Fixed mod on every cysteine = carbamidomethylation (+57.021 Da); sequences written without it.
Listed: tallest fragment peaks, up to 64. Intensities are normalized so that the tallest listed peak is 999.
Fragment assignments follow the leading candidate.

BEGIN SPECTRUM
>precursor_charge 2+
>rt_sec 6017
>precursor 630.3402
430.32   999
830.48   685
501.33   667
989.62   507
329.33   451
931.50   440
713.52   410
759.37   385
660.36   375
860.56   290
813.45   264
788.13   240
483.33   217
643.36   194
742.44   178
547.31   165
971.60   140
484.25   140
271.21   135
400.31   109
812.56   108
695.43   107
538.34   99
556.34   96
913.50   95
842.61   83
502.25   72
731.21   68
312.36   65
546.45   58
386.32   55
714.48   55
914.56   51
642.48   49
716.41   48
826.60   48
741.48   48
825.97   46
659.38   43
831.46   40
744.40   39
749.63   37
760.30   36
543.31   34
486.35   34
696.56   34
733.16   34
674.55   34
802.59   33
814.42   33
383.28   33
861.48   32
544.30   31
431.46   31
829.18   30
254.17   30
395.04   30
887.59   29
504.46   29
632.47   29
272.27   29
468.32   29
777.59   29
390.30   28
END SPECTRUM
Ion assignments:
ion	m/z
b3-NH3	254.17
b3	271.21
y3	329.33
b4-NH3	383.28
b4	400.31
y4	430.32
y4 isotope	431.46
y5-H2O	483.33
y5	501.33
y5 isotope	502.25
b5	547.31
b6-H2O	642.48
b6-NH3	643.36
b6	660.36
y7-H2O	695.43
y7	713.52
y7 isotope	714.48
b7-H2O	741.48
b7-NH3	742.44
b7	759.37
b7 isotope	760.30
b8-H2O	812.56
b8-NH3	813.45
b8-NH3 isotope	814.42
b8	830.48
b8 isotope	831.46
y8-H2O	842.61
y8	860.56
y8 isotope	861.48
b9-H2O	913.50
b9	931.50
y9-H2O	971.60
y9	989.62
Suggested sequence: NGVEFIVATPGR (99%)
Precursor error: -0.9 ppm
Explained intensity: 82%
Bonds covered: 7 of 11
Precursor neutral mass: 1258.666 Da
Residues the ladder does not order: N1-V3, P10-R12

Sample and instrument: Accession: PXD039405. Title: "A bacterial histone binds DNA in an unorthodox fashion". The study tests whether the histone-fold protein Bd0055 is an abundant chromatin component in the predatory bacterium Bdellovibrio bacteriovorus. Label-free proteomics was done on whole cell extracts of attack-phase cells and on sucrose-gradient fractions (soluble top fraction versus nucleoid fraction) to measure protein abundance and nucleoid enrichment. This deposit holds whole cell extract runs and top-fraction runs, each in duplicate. Experimental condition: organism: Bdellovibrio bacteriovorus; material: cells; extract: sucrose gradient top fraction (soluble cytosolic proteins); method: LTQ Orbitrap Velos, CID, 120 min stepped gradient. The digest was prepared with trypsin. Fragmentation type: CID. Fragment masses are of low resolution, good to about 0.5 m/z.